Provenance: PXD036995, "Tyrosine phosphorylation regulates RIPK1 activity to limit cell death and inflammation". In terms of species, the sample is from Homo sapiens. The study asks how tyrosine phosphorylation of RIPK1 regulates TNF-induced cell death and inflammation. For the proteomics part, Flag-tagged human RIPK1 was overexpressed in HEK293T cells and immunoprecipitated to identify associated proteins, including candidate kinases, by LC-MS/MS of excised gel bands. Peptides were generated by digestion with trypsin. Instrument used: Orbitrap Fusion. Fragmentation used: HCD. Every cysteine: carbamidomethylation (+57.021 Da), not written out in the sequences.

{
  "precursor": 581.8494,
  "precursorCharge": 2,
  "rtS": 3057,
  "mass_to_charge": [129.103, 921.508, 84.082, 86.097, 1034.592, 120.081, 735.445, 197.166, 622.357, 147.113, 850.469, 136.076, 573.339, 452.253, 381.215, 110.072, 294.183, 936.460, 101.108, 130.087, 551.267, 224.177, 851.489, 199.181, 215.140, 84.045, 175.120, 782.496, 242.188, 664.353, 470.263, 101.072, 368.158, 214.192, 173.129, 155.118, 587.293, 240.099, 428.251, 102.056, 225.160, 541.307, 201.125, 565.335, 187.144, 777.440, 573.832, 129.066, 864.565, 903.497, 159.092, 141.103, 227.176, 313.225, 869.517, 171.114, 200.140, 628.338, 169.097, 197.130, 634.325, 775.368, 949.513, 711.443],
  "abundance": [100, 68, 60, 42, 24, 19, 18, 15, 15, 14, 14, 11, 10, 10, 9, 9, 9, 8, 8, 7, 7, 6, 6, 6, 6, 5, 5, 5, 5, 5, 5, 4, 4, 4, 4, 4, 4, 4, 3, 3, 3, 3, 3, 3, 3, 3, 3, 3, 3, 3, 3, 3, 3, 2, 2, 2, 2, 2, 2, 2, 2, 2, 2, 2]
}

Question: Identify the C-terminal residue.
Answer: The residue is lysine (K).

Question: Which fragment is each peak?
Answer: y1 +K (147.11), y2 +F (294.18), y3 +S (381.22), y4 +A (452.25), y5 +L (565.34), y6 +G (622.36), y7 +L (735.45), y8 +D (850.47), y9 +A (921.51), y10 +I (1034.59), b2 +KI (242.19), b3 +A (313.23), b4 +D (428.25), b7 +LGL (711.44), b9 +AS (869.52), y1-H2O (129.10), y1-NH3 (130.09), y9-H2O (903.50), b2-H2O (224.18), b2-NH3 (225.16), a1 (101.11), a2 (214.19), parent-NH3++ (573.34), int LG (171.11), immonium K-NH3 (84.08), immonium L/I (86.10), immonium F (120.08)

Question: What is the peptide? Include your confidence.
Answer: KIADLGLASFK - firm

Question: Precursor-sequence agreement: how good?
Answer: From the calculated m/z, 581.8452, an error of +7.3 ppm follows.

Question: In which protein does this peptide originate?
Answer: Receptor-interacting serine/threonine-protein kinase 1 (RIPK1, Q13546), residues 153 to 163.

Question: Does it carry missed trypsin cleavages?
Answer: 1 missed: after K1.